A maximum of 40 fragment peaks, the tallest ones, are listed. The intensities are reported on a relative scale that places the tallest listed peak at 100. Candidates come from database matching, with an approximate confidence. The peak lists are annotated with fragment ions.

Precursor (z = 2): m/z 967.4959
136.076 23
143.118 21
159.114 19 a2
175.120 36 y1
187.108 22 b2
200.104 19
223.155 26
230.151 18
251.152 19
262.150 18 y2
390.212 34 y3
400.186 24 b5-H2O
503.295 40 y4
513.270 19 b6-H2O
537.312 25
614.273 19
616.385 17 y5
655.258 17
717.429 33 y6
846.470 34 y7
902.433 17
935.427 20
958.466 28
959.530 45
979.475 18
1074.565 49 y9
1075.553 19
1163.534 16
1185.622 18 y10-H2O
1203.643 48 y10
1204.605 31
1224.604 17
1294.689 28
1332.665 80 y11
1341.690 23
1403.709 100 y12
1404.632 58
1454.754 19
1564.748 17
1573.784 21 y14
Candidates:
* SVSSGLAEEDLETLLQSR 0.99
Theoretical neutral mass: 1932.9640 Da
Mass error: +6.8 ppm
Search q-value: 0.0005
Species: Homo sapiens
Peptide ends: one end was not made by the enzyme

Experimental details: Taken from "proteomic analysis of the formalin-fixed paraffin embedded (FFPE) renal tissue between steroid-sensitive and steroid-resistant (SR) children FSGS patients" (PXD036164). Biological source: Homo sapiens. Sample conditions: material: kidney biopsy, formalin-fixed paraffin-embedded; clinical group: focal segmental glomerulosclerosis (children). Enzyme: trypsin. Setup: Q Exactive HF, HCD.